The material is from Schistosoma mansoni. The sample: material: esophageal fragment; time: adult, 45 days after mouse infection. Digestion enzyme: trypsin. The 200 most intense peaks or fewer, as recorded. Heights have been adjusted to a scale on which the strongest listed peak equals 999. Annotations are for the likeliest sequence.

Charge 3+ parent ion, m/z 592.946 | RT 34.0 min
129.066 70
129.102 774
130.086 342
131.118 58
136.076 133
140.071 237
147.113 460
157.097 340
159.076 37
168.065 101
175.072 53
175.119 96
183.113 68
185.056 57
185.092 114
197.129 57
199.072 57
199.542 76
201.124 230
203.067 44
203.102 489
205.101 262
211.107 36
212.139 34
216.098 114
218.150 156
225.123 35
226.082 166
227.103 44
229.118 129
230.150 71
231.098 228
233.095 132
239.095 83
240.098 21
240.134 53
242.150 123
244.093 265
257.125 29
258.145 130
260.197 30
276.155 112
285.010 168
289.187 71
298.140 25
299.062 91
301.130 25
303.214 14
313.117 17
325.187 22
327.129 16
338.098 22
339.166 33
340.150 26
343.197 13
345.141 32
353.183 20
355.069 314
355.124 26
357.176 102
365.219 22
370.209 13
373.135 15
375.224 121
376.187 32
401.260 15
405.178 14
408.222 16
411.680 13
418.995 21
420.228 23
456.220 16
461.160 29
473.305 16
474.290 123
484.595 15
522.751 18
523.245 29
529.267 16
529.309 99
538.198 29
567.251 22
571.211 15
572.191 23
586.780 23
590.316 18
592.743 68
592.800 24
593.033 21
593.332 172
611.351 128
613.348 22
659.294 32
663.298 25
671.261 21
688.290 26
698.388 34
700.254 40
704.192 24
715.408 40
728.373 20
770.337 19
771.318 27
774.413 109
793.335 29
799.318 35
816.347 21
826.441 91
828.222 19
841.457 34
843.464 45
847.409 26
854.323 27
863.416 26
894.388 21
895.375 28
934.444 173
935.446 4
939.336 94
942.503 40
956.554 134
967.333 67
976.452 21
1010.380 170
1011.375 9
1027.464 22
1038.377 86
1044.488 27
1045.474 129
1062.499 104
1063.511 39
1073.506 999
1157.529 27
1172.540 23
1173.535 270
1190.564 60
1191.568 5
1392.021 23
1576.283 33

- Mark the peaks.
  y1 (147.113) | y2 (276.155) | y3 (375.224) | y4 (474.290) | y5 (611.351) | y6 (774.413) | y7 (934.444) | y8 (1062.499) | y9 (1190.564) | b2 (231.098) | b3 (345.141) | y1-H2O (129.102) | y1-NH3 (130.086) | y2-H2O (258.145) | y8-H2O (1044.488) | y8-NH3 (1045.474) | y8-H2O++ (522.751) | y8-NH3++ (523.245) | y9-H2O (1172.540) | y9-NH3 (1173.535) | y9-H2O++ (586.780) | b3-H2O (327.129) | a2 (203.102) | int. NEL-H2O (339.166) | int. ENE-H2O (355.124) | int. NEL (357.176) | int. LQQ (370.209) | int. ENE (373.135) | int. C[+57.0215]YH (461.160) | imm(Y) (136.076) | y7 M+1 (935.446) | y8 M+1 (1063.511) | y9 M+1 (1191.568)

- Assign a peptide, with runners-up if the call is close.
  TENELQQC[+57.0215]YHVVEK
Certainty: confident, 99%
Alternative assignments: none
Looks chimeric with: EVLQQNNVLK (2+), giving b2 (229.118) | y2 (260.197) | y4 (473.305) | y6 (715.408) | y7 (843.464) | y8 (956.554)